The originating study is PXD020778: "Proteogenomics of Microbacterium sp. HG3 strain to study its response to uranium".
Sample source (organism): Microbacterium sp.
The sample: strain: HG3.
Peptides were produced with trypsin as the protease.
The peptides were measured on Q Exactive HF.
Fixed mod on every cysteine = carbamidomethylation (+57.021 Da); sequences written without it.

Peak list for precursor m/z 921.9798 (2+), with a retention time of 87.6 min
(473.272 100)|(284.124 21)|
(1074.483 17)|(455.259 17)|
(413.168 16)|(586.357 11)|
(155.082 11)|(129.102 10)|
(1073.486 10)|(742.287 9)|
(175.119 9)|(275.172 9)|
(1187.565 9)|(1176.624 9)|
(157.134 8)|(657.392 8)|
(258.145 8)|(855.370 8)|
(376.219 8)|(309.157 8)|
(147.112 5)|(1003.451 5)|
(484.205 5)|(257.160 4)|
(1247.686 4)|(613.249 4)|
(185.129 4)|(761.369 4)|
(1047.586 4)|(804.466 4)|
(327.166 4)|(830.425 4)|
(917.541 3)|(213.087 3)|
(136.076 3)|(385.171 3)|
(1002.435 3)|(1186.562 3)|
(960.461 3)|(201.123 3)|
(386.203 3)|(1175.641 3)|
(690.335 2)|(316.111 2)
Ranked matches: {"LAPGEEAEELFAIPTQK": "confident"}
Molecular formula: C83H131N19O28
Theoretical neutral mass: 1841.9411 Da
Error: +2.1 ppm
Matched intensity: 71%
Backbone bonds with an ion: 10 of 16
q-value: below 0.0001
Observed mass: 1841.945 Da
Annotated peaks: {"y1": 147.112, "y2": 275.172, "y3": 376.219, "y4": 473.272, "y5": 586.357, "y6": 657.392, "y7": 804.466, "y8": 917.541, "y10": 1175.641, "b2": 185.129, "b11": 1186.562, "y1-H2O": 129.102, "y2-H2O": 257.160, "y2-NH3": 258.145, "y4-H2O": 455.259, "a2": 157.134, "PG internal": 155.082, "PGE internal": 284.124, "PTQ-H2O internal": 309.157, "GEE internal": 316.111, "PTQ internal": 327.166, "PGEE internal": 413.168, "PGEEA internal": 484.205, "PGEEAE internal": 613.249}